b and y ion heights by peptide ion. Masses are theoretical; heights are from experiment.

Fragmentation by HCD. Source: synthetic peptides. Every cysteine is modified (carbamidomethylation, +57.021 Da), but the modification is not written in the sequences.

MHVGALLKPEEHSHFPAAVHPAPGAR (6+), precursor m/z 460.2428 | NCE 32
175.119 Th, 14 "y1"
200.619 Th, 15 "y4 2+"
246.156 Th, 2 "y2"
269.107 Th, 46 "b2"
284.664 Th, 16 "y6 2+"
303.178 Th, 11 "y3"
348.530 Th, 12 "y11 3+"
353.193 Th, 14 "y7 2+"
368.175 Th, 16 "b3"
400.230 Th, 100 "y4"
425.197 Th, 4 "b4"
438.246 Th, 8 "y9 2+"
471.267 Th, 13 "y5"
473.764 Th, 10 "y10 2+"
474.278 Th, 7 "b9 2+"
496.234 Th, 13 "b5"
522.291 Th, 24 "y11 2+"
522.933 Th, 9 "b14 3+"
538.800 Th, 2 "b10 2+"
560.950 Th, 2 "y16 3+"
568.320 Th, 74 "y6"
571.956 Th, 7 "b15 3+"
595.825 Th, 2 "y12 2+"
604.307 Th, 4 "b16 3+"
627.986 Th, 8 "b17 3+"
636.315 Th, 11 "y18 3+"
651.665 Th, 12 "b18 3+"
664.355 Th, 2 "y13 2+"
705.379 Th, 13 "y7"
715.366 Th, 3 "b13 2+"
722.402 Th, 9 "b7"
783.896 Th, 3 "b14 2+"
857.430 Th, 3 "b15 2+"
976.994 Th, 4 "b18 2+"
1043.574 Th, 2 "y11"

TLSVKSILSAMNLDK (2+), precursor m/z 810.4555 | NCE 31
147.113 Th, 23 "y1"
215.139 Th, 46 "b2"
262.140 Th, 30 "y2"
302.171 Th, 51 "b3"
375.224 Th, 17 "y3"
401.239 Th, 12 "b4"
489.267 Th, 25 "y4"
529.334 Th, 9 "b5"
566.326 Th, 2 "b11 2+"
610.339 Th, 23 "y11 2+"
616.366 Th, 20 "b6"
620.307 Th, 14 "y5"
659.874 Th, 9 "y12 2+"
679.889 Th, 3 "b13 2+"
691.344 Th, 19 "y6"
703.390 Th, 44 "y13 2+"
729.451 Th, 9 "b7"
759.932 Th, 7 "y14 2+"
778.376 Th, 54 "y7"
842.535 Th, 12 "b8"
891.460 Th, 57 "y8"
929.567 Th, 4 "b9"
1000.604 Th, 10 "b10"
1004.544 Th, 26 "y9"
1091.577 Th, 100 "y10"
1131.644 Th, 6 "b11"
1219.672 Th, 40 "y11"
1245.687 Th, 6 "b12"
1318.740 Th, 5 "y12"
1358.771 Th, 3 "b13"
1405.772 Th, 16 "y13"
1473.798 Th, 4 "b14"

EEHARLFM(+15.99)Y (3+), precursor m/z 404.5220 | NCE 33
182.081 Th, 100 "y1"
312.148 Th, 61 "b5 2+"
368.690 Th, 89 "b6 2+"
396.151 Th, 13 "b3"
442.225 Th, 62 "b7 2+"
515.742 Th, 7 "b8 2+"
623.290 Th, 41 "b5"
736.374 Th, 49 "b6"
883.442 Th, 24 "b7"

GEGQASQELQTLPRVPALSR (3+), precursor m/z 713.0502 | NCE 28
175.119 Th, 6 "y1"
187.071 Th, 39 "b2"
244.093 Th, 10 "b3"
372.151 Th, 15 "b4"
443.188 Th, 12 "b5"
448.277 Th, 13 "y8 2+"
504.819 Th, 9 "y9 2+"
530.221 Th, 2 "b6"
543.325 Th, 2 "y5"
555.343 Th, 12 "y10 2+"
619.372 Th, 13 "y11 2+"
675.914 Th, 23 "y12 2+"
740.436 Th, 39 "y13 2+"
804.465 Th, 31 "y14 2+"
847.981 Th, 100 "y15 2+"
883.500 Th, 85 "y16 2+"
947.529 Th, 4 "y17 2+"
976.040 Th, 14 "y18 2+"

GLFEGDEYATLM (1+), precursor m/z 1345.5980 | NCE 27
263.142 Th, 6 "y2"
318.181 Th, 24 "b3"
364.190 Th, 7 "y3"
435.227 Th, 8 "y4"
447.224 Th, 22 "b4"
504.245 Th, 6 "b5"
598.291 Th, 8 "y5"
619.272 Th, 44 "b6"
748.315 Th, 78 "b7"
911.378 Th, 100 "b8"
982.415 Th, 91 "b9"
1083.463 Th, 77 "b10"
1196.547 Th, 36 "b11"

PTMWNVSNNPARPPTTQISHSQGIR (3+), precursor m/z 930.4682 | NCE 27
175.119 Th, 7 "y1"
199.108 Th, 11 "b2"
330.148 Th, 11 "b3"
516.228 Th, 6 "b4"
630.270 Th, 9 "b5"
684.828 Th, 13 "b12 2+"
711.378 Th, 22 "y13 2+"
729.339 Th, 13 "b6"
784.406 Th, 8 "y7"
789.429 Th, 10 "y14 2+"
816.371 Th, 20 "b7"
873.474 Th, 42 "y16 2+"
897.490 Th, 5 "y8"
987.517 Th, 20 "y18 2+"
1031.033 Th, 100 "y19 2+"
1044.457 Th, 5 "b9"
1080.567 Th, 37 "y20 2+"
1137.589 Th, 58 "y21 2+"
1230.628 Th, 50 "y22 2+"
1296.148 Th, 22 "y23 2+"
1346.672 Th, 15 "y24 2+"
1368.648 Th, 8 "b12"
1421.750 Th, 15 "y13"

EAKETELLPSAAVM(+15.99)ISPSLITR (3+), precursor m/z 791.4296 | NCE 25
175.119 Th, 3 "y1"
201.087 Th, 1 "b2"
276.167 Th, 9 "y2"
329.182 Th, 2 "b3"
343.713 Th, 12 "y6 2+"
387.229 Th, 5 "y7 2+"
389.251 Th, 6 "y3"
401.203 Th, 1 "b7 2+"
443.771 Th, 1 "y8 2+"
457.745 Th, 3 "b8 2+"
458.225 Th, 3 "b4"
502.335 Th, 2 "y4"
506.271 Th, 3 "b9 2+"
517.289 Th, 19 "y9 2+"
549.787 Th, 4 "b10 2+"
559.272 Th, 3 "b5"
566.823 Th, 19 "y10 2+"
585.306 Th, 9 "b11 2+"
602.342 Th, 4 "y11 2+"
620.825 Th, 33 "b12 2+"
637.860 Th, 2 "y12 2+"
670.359 Th, 14 "b13 2+"
686.420 Th, 67 "y6"
688.315 Th, 6 "b6"
729.903 Th, 73 "y14 2+"
743.877 Th, 23 "b14 2+"
773.452 Th, 100 "y7"
786.445 Th, 12 "y15 2+"
800.419 Th, 6 "b15 2+"
801.399 Th, 17 "b7"
843.935 Th, 5 "b16 2+"
886.536 Th, 49 "y8"
914.483 Th, 52 "b8"
958.032 Th, 1 "y18 2+"
1011.536 Th, 1 "b9"
1033.571 Th, 44 "y9"
1098.568 Th, 2 "b10"
1099.585 Th, 1 "b21 2+"
1132.639 Th, 12 "y10"
1169.605 Th, 5 "b11"
1203.677 Th, 5 "y11"
1240.642 Th, 14 "b12"
1274.714 Th, 1 "y12"
1339.710 Th, 7 "b13"
1361.746 Th, 2 "y13"
1458.798 Th, 3 "y14"
1486.746 Th, 2 "b14"
1599.830 Th, 1 "b15"
1686.862 Th, 1 "b16"

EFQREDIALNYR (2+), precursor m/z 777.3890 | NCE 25
175.119 Th, 22 "y1"
452.225 Th, 8 "y3"
636.346 Th, 14 "y5"
690.321 Th, 10 "b5"
690.333 Th, 10 "b11 2+"
712.868 Th, 90 "y11 2+"
749.430 Th, 100 "y6"
805.348 Th, 98 "b6"
918.432 Th, 9 "b7"
1102.553 Th, 9 "b9"
1216.596 Th, 14 "b10"
1379.659 Th, 11 "b11"

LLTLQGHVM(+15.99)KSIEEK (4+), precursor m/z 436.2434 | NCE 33
147.113 Th, 100 "y1"
227.175 Th, 26 "b2"
276.155 Th, 35 "y2"
294.153 Th, 11 "y7 3+"
405.198 Th, 20 "y3"
472.250 Th, 10 "y12 3+"
490.260 Th, 9 "y8 2+"
505.279 Th, 14 "b9 2+"
518.282 Th, 23 "y4"
543.627 Th, 17 "y14 3+"
558.790 Th, 25 "y9 2+"
587.300 Th, 49 "y10 2+"
605.314 Th, 19 "y5"
651.330 Th, 53 "y11 2+"
707.872 Th, 41 "y12 2+"
733.409 Th, 14 "y6"
758.395 Th, 22 "y13 2+"
880.444 Th, 12 "y7"
979.513 Th, 12 "y8"

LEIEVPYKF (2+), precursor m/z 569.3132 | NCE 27
166.086 Th, 5 "y1"
243.134 Th, 100 "b2"
277.652 Th, 1 "y4 2+"
294.181 Th, 15 "y2"
327.186 Th, 1 "y5 2+"
356.218 Th, 9 "b3"
448.250 Th, 6 "y7 2+"
457.245 Th, 4 "y3"
485.261 Th, 14 "b4"
486.774 Th, 1 "b8 2+"
512.771 Th, 2 "y8 2+"
554.297 Th, 71 "y4"
584.329 Th, 6 "b5"
653.366 Th, 25 "y5"
681.382 Th, 1 "b6"
782.408 Th, 23 "y6"
844.445 Th, 1 "b7"
895.492 Th, 58 "y7"
972.540 Th, 1 "b8"
1024.535 Th, 13 "y8"

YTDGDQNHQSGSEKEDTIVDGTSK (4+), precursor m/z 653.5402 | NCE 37
147.113 Th, 33 "y1"
234.145 Th, 63 "y2"
265.118 Th, 36 "b2"
335.193 Th, 14 "y3"
392.214 Th, 100 "y4"
489.239 Th, 13 "y14 3+"
507.241 Th, 65 "y5"
596.806 Th, 16 "y11 2+"
606.309 Th, 86 "y6"
606.622 Th, 3 "y17 3+"
704.844 Th, 3 "y13 2+"
719.393 Th, 30 "y7"
744.672 Th, 10 "y21 3+"
776.870 Th, 16 "y15 2+"
783.014 Th, 15 "y22 3+"
816.697 Th, 8 "y23 3+"
820.441 Th, 38 "y8"
840.900 Th, 9 "y16 2+"
896.356 Th, 8 "b16 2+"
909.429 Th, 15 "y17 2+"
935.468 Th, 48 "y9"
966.451 Th, 4 "y18 2+"
1030.480 Th, 3 "y19 2+"
1064.511 Th, 45 "y10"
1192.606 Th, 8 "y11"
1552.734 Th, 4 "y15"